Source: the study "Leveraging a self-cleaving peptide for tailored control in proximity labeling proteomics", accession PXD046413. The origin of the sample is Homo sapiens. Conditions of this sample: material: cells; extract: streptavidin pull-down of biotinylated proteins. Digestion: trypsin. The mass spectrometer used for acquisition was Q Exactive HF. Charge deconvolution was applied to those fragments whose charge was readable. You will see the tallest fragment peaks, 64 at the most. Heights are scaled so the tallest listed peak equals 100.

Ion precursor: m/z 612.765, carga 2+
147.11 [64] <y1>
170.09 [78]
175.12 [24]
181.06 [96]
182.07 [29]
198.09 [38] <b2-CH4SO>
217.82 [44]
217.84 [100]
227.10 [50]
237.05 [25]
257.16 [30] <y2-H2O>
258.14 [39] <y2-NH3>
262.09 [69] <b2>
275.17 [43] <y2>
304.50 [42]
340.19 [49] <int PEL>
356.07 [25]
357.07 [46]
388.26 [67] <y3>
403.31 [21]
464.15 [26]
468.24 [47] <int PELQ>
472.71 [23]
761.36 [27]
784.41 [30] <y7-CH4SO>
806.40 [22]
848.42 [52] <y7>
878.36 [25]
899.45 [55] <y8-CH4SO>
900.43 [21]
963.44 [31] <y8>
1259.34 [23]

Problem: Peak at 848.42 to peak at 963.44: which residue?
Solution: The distance between the peaks is 115.02, which fits the residue mass of aspartate (D), 115.03.

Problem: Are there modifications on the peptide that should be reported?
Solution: Yes, record oxidation on M2 and oxidation on M5.

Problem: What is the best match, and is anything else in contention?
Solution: NM[+15.9949]DSM[+15.9949]PELQK (0.99)

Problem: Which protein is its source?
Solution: Regulator of nonsense transcripts 1 (UPF1, Q92900), residues 578 to 587.

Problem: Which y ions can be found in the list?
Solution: y1, y2, y3, y7 and y8.